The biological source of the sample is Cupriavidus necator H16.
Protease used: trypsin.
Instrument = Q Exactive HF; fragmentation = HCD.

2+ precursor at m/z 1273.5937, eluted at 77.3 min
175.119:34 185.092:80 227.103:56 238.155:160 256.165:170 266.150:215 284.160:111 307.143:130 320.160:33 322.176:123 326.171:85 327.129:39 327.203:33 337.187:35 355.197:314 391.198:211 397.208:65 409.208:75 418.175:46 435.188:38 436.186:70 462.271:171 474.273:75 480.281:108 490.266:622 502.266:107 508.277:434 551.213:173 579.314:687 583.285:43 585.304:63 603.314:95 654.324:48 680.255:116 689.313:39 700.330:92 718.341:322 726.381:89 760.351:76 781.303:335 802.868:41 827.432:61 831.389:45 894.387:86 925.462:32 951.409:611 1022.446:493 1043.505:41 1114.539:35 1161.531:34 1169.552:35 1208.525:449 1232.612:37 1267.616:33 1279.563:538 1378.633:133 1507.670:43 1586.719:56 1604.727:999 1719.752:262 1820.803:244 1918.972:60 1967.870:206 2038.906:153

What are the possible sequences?
[-17.0265]-QIPSVAFTDPEVAWAGLTEDEC[+57.0215]K (prob. 99%)

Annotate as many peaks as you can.
- y2, 307.143
- y3, 436.186
- y4, 551.213
- y5, 680.255
- y6, 781.303
- y7, 894.387
- y8, 951.409
- y9, 1022.446
- y10, 1208.525
- y11, 1279.563
- y12, 1378.633
- y13, 1507.670
- y14, 1604.727
- y14++, 802.868
- y15, 1719.752
- y16, 1820.803
- y17, 1967.870
- y18, 2038.906
- y21++, 1161.531
- b3, 322.176
- b4, 409.208
- b5, 508.277
- b6, 579.314
- b7, 726.381
- b8, 827.432
- b12, 1267.616
- y3-H2O, 418.175
- y14-H2O, 1586.719
- b4-H2O, 391.198
- b5-H2O, 490.266
- a5, 480.281
- internal-PS, 185.092
- internal-PE, 227.103
- internal-PSV-H2O, 266.150
- internal-PSV, 284.160
- internal-AFT, 320.160
- internal-PEV, 326.171
- internal-PSVA, 355.197
- internal-PEVA, 397.208
- internal-AFTD, 435.188
- internal-PSVAF, 502.266
- internal-PEVAW, 583.285
- internal-PSVAFT, 603.314
- internal-PEVAWA, 654.324

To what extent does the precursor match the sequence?
Computed m/z 1273.5914, giving +1.8 ppm error.

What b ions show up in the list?
b3, b4, b5, b6, b7, b8 and b12.